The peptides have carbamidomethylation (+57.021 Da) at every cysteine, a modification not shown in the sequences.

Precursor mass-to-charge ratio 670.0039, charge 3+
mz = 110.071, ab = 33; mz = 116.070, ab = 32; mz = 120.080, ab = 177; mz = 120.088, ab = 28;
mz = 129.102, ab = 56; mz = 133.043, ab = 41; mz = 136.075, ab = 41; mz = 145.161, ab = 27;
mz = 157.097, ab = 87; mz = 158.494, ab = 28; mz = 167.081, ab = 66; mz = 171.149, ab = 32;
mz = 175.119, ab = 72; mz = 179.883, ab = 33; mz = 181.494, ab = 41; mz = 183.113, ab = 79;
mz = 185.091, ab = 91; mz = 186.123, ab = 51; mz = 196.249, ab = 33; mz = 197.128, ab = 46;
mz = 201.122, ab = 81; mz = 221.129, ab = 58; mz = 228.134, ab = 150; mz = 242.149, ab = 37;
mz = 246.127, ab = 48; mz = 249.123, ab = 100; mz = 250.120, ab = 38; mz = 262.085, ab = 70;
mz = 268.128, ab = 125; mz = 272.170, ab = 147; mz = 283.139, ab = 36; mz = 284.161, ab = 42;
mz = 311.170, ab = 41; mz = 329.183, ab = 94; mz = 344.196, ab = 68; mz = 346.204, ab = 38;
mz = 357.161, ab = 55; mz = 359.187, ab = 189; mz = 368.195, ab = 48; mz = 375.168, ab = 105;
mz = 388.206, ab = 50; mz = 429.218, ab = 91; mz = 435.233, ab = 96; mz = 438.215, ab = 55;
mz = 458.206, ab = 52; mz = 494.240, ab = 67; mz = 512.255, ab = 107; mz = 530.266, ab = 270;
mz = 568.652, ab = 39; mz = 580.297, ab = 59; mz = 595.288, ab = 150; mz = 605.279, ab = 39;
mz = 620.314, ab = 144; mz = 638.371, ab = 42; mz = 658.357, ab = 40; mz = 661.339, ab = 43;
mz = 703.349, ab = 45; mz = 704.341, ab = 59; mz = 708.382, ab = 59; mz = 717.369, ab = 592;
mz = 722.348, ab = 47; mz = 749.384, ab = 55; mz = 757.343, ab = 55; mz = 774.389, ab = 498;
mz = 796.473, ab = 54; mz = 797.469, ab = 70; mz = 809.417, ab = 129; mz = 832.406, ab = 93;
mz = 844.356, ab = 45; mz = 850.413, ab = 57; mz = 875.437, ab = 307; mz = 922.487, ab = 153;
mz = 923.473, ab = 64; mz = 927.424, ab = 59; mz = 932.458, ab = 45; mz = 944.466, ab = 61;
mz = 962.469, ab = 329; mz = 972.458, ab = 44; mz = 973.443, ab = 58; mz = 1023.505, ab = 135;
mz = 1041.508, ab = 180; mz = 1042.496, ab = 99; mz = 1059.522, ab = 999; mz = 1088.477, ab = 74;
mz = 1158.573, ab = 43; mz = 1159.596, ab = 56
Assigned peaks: y1 +R 175.119, y2 +P 272.170, y3 +Y 435.233, y5 +GQ 620.314, y6 +P 717.369, y6++ 359.187, y7 +G 774.389, y8 +T 875.437, y9 +S 962.469, y10 +P 1059.522, y10++ 530.266, b3 +GAV 228.134, b4 +T 329.183, b7 +CIT 703.349, b8 +F 850.413, y8-H2O++ 429.218, y9-H2O 944.466, y10-H2O 1041.508, y10-NH3 1042.496, b4-H2O 311.170, b8-H2O 832.406, PS-CO internal 157.097, PS-H2O internal 167.081, VT-H2O internal 183.113, PS internal 185.091, VP internal 197.128, VT internal 201.122, TF-CO internal 221.129, TF internal 249.123, TC internal 262.085, PGQ internal 283.139, VPS internal 284.161, FVP internal 344.196, TCI-H2O internal 357.161, TCI internal 375.168, imm. F 120.080, imm. C(cam) 133.043, imm. Y 136.075
Ranked matches:
* GAVTCITFVPSTGPGQYPR | 0.99
Formula: C89H138N24O27S
Theoretical neutral mass: 2006.9884 Da
Error: +0.7 ppm
Cleavages seen: 13 of 18
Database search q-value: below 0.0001
Species: Toxoplasma gondii
Order taken from the database: G1-V3, C5-T7, G15-Q16

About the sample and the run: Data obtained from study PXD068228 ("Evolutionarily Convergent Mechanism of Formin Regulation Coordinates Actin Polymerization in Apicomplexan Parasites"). The origin of the sample is Toxoplasma gondii ME49. Protease for the digest: trypsin. Spectra from Orbitrap Eclipse.